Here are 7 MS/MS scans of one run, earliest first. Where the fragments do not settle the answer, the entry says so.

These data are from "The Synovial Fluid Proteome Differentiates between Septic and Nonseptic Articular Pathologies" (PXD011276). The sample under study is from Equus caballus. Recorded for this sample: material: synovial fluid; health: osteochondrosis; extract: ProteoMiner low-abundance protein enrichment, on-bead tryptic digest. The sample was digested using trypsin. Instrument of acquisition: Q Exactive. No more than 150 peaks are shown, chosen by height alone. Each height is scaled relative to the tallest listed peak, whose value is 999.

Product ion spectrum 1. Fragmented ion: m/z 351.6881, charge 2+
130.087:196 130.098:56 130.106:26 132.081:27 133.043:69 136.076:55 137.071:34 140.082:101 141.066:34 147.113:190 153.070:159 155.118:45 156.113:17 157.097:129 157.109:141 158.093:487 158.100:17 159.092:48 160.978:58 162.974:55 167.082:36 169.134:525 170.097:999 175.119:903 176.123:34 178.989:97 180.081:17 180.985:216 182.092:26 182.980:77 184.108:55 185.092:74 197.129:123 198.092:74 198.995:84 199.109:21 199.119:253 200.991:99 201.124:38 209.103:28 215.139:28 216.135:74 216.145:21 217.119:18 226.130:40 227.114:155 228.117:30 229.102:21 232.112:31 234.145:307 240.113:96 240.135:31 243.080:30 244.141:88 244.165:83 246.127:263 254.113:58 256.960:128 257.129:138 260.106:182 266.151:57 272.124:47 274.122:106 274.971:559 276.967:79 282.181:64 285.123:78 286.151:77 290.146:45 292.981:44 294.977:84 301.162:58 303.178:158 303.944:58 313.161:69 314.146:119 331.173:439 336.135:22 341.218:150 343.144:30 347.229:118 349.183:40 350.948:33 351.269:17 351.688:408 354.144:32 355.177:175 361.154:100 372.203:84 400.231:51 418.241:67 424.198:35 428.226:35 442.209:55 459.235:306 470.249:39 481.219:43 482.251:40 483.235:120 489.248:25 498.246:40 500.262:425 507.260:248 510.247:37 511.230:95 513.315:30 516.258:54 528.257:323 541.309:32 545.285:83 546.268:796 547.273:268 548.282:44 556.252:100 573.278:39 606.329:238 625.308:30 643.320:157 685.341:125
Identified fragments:
y1: 175.119
y6: 546.268
y1-NH3: 158.093
y3: 331.173
a6: 500.262
parent^2: 351.688
b6: 528.257
b5: 459.235
y6 isotope: 547.273
b4-NH3: 355.177
y2-NH3: 227.114
y1-H2O: 157.109
y3-NH3: 314.146
b6-NH3: 511.230
y2: 244.141
b4: 372.203
y3-H2O: 313.161
b3: 301.162
b5-NH3: 442.209
y6 2nd isotope: 548.282
y2-H2O: 226.130
b6-H2O: 510.247
y1 isotope: 176.123
y2-NH3 isotope: 228.117
y5: 489.248
Proposed sequence: RGSASS[Dehydrated]R (prob. 90%)
Precursor mass error: +6.8 ppm
Precursor neutral mass: 701.362 Da

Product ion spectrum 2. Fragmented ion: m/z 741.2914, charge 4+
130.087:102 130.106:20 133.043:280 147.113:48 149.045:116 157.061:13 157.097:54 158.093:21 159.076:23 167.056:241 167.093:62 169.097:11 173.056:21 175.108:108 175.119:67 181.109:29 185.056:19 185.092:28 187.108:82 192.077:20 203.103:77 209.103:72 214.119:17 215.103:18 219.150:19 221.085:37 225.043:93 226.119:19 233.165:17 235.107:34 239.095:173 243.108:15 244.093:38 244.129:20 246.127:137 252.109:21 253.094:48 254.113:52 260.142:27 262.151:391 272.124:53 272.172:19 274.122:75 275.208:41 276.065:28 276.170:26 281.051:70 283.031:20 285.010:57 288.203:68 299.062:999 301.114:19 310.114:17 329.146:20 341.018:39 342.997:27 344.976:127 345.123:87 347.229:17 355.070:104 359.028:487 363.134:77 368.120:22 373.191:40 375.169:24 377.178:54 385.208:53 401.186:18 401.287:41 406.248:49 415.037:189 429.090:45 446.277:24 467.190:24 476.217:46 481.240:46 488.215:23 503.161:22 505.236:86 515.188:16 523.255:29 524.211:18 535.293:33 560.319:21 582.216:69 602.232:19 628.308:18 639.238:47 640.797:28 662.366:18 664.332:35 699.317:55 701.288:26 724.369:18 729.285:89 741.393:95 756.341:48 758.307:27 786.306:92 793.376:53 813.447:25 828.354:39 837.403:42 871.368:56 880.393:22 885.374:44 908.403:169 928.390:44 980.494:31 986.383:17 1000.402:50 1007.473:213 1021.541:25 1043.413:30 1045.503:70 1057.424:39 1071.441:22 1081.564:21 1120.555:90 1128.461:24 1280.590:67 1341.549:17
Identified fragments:
y2: 262.151
immonium C(cam): 133.043
b6: 729.285
y4: 505.236
a2: 187.108
b5: 582.216
y1: 175.119
y7: 871.368
y5: 699.317
y3: 377.178
b9: 1000.402
y6: 756.341
y8: 928.390
b8: 885.374
b7: 828.354
y9: 1043.413
a6: 701.288
b4: 467.190
y4-NH3: 488.215
b10: 1071.441
y1-NH3: 158.093
b2: 215.103
Proposed sequence: DVDHDFVGDAC[Carbamidomethyl]DSDQDKDGDGH[Carbamidomethyl]QDSR (prob. 75%); alternatively something unlisted (prob. 25%)
Precursor neutral mass: 2961.136 Da

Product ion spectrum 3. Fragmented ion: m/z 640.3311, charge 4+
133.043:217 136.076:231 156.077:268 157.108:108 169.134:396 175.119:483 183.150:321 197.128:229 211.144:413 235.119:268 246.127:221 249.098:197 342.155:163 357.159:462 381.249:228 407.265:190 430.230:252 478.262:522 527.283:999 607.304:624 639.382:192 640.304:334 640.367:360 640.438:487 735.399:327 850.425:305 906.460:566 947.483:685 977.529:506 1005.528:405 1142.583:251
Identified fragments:
y8: 947.483
y5: 607.304
b8: 906.460
y4: 478.262
a9: 977.529
y1: 175.119
int PVC[Carbamidomethyl]: 357.159
int PI: 211.144
b9: 1005.528
int PV-CO: 169.134
y6: 735.399
int PI-CO: 183.150
y7: 850.425
int HP: 235.119
b10: 1142.583
int PV: 197.128
immonium C(cam): 133.043
y1-H2O: 157.108
Proposed sequence: RPIAFS[Dehydrated]DHVHPVC[Carbamidomethyl]LPDKETTTR (prob. 20%); alternatively RPIAFSD[Dehydrated]HVHPVC[Carbamidomethyl]LPDKETTTR (prob. 15%); alternatively something unlisted (prob. 65%)
Precursor neutral mass: 2557.295 Da

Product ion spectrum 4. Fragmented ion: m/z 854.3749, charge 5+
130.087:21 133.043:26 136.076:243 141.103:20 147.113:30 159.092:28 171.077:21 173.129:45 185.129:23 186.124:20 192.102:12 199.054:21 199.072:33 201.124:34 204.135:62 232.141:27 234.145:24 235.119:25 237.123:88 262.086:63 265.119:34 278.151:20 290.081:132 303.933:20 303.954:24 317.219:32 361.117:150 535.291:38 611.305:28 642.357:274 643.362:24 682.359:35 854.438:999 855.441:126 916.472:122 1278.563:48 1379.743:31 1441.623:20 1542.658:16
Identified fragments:
immonium Y: 136.076
b3: 361.117
b2: 290.081
y8: 916.472
int YT-CO: 237.123
a2: 262.086
y2: 204.135
y11: 1278.563
int IS-CO: 173.129
y5: 535.291
y6: 682.359
int YT: 265.119
int IS: 201.124
y3: 317.219
y1: 147.113
int PPTISN[Deamidated]: 611.305
a1: 133.043
int PH: 235.119
y1-NH3: 130.087
y2-H2O: 186.124
y12: 1441.623
Proposed sequence: C[Carbamidomethyl]EAPPTISN[Deamidated]GKHSGGDEDIYTYGSSVTYSC[Carbamidomethyl]DPHFSMIGK selected as M+2 (prob. 85%); alternatively something unlisted (prob. 15%)
Taxon: Equus caballus
Precursor neutral mass: 4266.838 Da (M+2 peak)

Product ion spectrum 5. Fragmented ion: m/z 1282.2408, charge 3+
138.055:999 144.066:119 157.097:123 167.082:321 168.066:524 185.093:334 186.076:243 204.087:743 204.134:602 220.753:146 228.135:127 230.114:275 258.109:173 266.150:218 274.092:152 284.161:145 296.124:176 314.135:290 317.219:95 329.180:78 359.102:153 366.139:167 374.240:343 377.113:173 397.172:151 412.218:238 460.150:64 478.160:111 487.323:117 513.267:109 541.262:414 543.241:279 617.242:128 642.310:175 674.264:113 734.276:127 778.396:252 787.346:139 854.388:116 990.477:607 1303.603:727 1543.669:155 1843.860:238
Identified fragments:
y12: 1303.603
y9: 990.477
y2: 204.134
int PSVQE: 541.262
y4: 374.240
int EPS: 314.135
y7: 778.396
y17: 1843.860
int QVPS: 412.218
int VPS-H2O: 266.150
int EPS-H2O: 296.124
b3: 377.113
y14-NH3: 1543.669
b3-H2O: 359.102
int VPS: 284.161
int PDC[Carbamidomethyl]ML: 617.242
b6: 734.276
int GIG: 228.135
y5: 487.323
int PDC[Carbamidomethyl]MLG: 674.264
b4: 478.160
y3: 317.219
int TQV: 329.180
b4-H2O: 460.150
Proposed sequence: C[Carbamidomethyl]SETQQSFSNSSP[Oxidation]TDTQVPSVQEPSEPDC[Carbamidomethyl]MLGIGK selected as M+1 (prob. 85%); alternatively something unlisted (prob. 15%)
Taxon: Equus caballus
Precursor neutral mass: 3843.701 Da (M+1 peak)

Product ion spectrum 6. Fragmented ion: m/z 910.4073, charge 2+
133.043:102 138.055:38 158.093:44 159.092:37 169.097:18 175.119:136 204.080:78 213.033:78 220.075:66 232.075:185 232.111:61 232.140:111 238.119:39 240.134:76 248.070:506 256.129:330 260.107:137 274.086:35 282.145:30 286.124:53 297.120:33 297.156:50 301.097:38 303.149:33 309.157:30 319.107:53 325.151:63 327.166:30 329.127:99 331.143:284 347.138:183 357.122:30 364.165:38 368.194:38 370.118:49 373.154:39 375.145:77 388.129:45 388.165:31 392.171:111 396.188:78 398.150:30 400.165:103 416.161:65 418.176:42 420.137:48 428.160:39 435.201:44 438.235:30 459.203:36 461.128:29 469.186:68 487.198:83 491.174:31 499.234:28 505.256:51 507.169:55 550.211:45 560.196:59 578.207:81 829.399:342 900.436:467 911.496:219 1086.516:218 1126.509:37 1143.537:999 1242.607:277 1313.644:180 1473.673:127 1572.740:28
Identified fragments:
y11: 1143.537
b2: 248.070
y9: 900.436
y8: 829.399
int VC[Carbamidomethyl]A: 331.143
y12: 1242.607
y10: 1086.516
int C[Carbamidomethyl]A: 232.075
b3: 347.138
y13: 1313.644
int C[Carbamidomethyl]V: 260.107
y1: 175.119
y14: 1473.673
y2: 232.140
y3: 392.171
immonium C(cam): 133.043
b3-H2O: 329.127
b5: 578.207
int C[Carbamidomethyl]A-CO: 204.080
y3-NH3: 375.145
a2: 220.075
int GN[Ammonia-loss]GL: 325.151
int C[Carbamidomethyl]V-CO: 232.111
b5-H2O: 560.196
b4: 507.169
y4: 505.256
int C[Carbamidomethyl]VC[Carbamidomethyl]: 420.137
a5: 550.211
y1-NH3: 158.093
immonium W: 159.092
y11-NH3: 1126.509
int C[Carbamidomethyl]VC[Carbamidomethyl]A: 491.174
int C[Carbamidomethyl]AVG: 388.165
y15: 1572.740
Proposed sequence: SC[Carbamidomethyl]VC[Carbamidomethyl]AVGWAGN[Ammonia-loss]GLLC[Carbamidomethyl]GR (prob. 70%); alternatively something unlisted (prob. 30%)
Precursor neutral mass: 1818.800 Da

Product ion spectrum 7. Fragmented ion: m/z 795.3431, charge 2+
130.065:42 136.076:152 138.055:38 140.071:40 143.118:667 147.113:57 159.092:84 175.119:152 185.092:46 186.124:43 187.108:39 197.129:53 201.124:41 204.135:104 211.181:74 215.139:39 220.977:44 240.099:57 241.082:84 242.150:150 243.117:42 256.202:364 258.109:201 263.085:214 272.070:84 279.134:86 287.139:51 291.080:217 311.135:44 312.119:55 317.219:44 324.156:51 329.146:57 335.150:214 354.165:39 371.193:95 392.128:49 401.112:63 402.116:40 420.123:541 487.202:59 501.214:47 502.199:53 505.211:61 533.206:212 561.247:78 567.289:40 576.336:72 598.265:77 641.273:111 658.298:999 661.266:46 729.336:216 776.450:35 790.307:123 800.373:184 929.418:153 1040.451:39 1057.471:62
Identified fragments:
y5: 658.298
b3: 420.123
b2: 291.080
y6: 729.336
a2: 263.085
y2: 335.150
b4: 533.206
int QE: 258.109
y7: 800.373
y8: 929.418
y1: 175.119
int LQ: 242.150
b6: 790.307
y5-NH3: 641.273
int ELQ: 371.193
y4: 561.247
y9: 1057.471
a4: 505.211
int QEA: 329.146
int QE-H2O: 240.099
int PPE: 324.156
a3: 392.128
b5: 661.266
int QEA-H2O: 311.135
y9-NH3: 1040.451
Proposed sequence: C[Pyro-carbamidomethyl]FELQEAAPPEC[Carbamidomethyl]R (prob. 75%); alternatively something unlisted (prob. 25%)
Precursor neutral mass: 1588.672 Da